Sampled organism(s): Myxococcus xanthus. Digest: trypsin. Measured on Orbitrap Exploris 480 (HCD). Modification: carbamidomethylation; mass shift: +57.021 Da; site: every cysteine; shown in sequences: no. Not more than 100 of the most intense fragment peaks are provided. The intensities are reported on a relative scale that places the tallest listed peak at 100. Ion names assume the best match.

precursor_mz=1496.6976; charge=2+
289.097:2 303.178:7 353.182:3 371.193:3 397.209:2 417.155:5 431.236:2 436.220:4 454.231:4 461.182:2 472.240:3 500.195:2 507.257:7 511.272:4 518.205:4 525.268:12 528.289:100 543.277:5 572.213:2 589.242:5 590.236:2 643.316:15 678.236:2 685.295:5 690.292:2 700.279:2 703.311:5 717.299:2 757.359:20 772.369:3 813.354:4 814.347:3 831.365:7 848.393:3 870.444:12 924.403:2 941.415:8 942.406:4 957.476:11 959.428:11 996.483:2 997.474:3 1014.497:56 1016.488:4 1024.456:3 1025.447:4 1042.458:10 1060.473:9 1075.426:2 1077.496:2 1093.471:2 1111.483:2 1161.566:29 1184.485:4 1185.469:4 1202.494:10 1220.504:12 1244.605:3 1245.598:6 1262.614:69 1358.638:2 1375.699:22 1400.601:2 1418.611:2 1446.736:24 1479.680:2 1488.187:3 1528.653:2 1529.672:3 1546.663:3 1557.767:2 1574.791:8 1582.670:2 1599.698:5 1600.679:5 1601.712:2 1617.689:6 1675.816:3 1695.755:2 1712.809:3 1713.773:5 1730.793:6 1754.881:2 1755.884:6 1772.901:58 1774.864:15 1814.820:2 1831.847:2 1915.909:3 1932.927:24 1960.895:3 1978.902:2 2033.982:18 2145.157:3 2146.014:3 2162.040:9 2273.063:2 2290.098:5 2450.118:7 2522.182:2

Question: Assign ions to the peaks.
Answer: y_4 528.289, y_11 1262.614, y_16 1772.901, y_9 1014.497, y_10 1161.566, y_17 1932.927, y_13 1446.736, y_12 1375.699, y_6 757.359, y_18 2033.982, y_5 643.316, y_7 870.444, b_5-H2O 525.268, b_10 1220.504, y_8 957.476, b_8 959.428, b_9-H2O 1042.458, b_10-H2O 1202.494, b_9 1060.473, y_19 2162.040, y_14 1574.791, b_8-H2O 941.415, y_2 303.178, y_21 2450.118, b_7 831.365, b_15 1730.793, b_14 1617.689, y_11-NH3 1245.598, internal CQQ 417.155, b_5 543.277, y_20 2290.098, b_14-H2O 1599.698, b_6-H2O 685.295, b_15-NH3 1713.773, b_14-NH3 1600.679, b_6 703.311, b_8-NH3 942.406, b_4-H2O 454.231, b_7-H2O 813.354, internal CQQT 518.205, b_3 371.193, y_9-NH3 997.474, b_13 1546.663, b_3-H2O 353.182, parent-NH3 2+ 1488.187, b_7-NH3 814.347, y_11-H2O 1244.605, b_4 472.240, y_17-NH3 1915.909, b_17-H2O 1960.895, y_3 431.236, y_16-H2O 1754.881, b_13-H2O 1528.653, b_17 1978.902, y_20-NH3 2273.063, b_12 1418.611, internal QTAC 461.182, y_9-H2O 996.483, b_16-NH3 1814.820, b_12-H2O 1400.601, b_16 1831.847, y_14-NH3 1557.767, internal CQ 289.097

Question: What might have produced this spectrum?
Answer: ELQTACQQTCPTQAITFGSLNDPQQR
Posterior probability: 99%

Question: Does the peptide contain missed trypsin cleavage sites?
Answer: None were missed.

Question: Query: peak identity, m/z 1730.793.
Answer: Identity of m/z 1730.793: b_15 - the first 15 residues (ELQTACQQTCPTQAI), charge 1+.